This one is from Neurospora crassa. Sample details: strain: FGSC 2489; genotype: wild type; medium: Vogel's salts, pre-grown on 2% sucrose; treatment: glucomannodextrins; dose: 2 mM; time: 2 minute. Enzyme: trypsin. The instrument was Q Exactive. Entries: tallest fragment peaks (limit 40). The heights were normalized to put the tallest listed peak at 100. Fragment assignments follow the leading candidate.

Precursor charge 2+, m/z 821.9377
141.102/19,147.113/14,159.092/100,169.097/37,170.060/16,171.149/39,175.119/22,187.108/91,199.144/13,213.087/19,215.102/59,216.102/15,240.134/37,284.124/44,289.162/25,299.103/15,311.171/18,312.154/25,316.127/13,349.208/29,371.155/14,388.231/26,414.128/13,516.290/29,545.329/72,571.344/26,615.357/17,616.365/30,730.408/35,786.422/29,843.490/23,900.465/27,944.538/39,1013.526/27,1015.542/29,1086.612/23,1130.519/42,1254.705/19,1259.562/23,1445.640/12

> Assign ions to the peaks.
- 147.113: y1+ +K
- 349.208: y3+ +TT
- 545.329: y5+ +PV
- 616.365: y6+ +A
- 730.408: y7+ +N
- 843.490: y8+ +L
- 944.538: y9+ +T
- 1086.612: y11+ +AA
- 1254.705: y13+ +PA
- 215.102: b2+ +DV
- 284.124: b3-H2O+
- 371.155: b4-H2O+
- 187.108: a2+
- 141.102: PA-CO internal
- 169.097: PA internal
- 240.134: PAA internal
- 311.171: PAAA internal

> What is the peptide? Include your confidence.
DVSSPAAATLNAPVTTK (secure)

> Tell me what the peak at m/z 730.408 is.
mz=730.408; ion=y7+; description=the last 7 residues (NAPVTTK), charge 1+

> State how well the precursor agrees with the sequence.
Compared with the calculated m/z (821.9360), the error amounts to +2.1 ppm.

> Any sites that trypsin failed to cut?
None present.

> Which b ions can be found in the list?
b2.